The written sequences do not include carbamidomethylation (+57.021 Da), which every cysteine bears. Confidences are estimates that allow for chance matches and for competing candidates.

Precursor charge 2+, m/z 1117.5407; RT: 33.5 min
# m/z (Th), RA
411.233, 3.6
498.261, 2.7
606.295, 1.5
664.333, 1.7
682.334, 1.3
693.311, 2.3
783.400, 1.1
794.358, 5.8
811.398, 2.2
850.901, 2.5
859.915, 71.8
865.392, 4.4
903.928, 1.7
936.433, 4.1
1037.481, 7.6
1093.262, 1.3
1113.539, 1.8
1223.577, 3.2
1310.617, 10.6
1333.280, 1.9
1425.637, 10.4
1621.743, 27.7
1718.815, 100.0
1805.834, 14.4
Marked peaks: 693.31 y6 | 794.36 y7 +T | 865.39 y8 +A | 936.43 y9 +A | 1037.48 y10 +T | 1223.58 y12 +SV | 1310.62 y13 +S | 1425.64 y14 +D | 1621.74 y16 +PV | 811.40 y16++ | 1718.82 y17 +P | 859.92 y17++ | 1805.83 y18 +S | 850.90 y17-H2O++ | 411.23 b4-H2O | 498.26 b5-H2O
Peptide matches:
1. DVLTSPPVDSSVTAATSSENEK (confidence 99%)
Calculated mass: 2233.0598 Da
Precursor error: +3.2 ppm
Share of listed intensity explained: 96%
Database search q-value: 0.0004
Measured neutral mass: 2233.067 Da
Order taken from the database: D1-T4, P7-V8, S11-V12, S17-K22

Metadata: organism=Arabidopsis thaliana. The enzyme used for digestion was trypsin. Analysis was carried out on Q Exactive.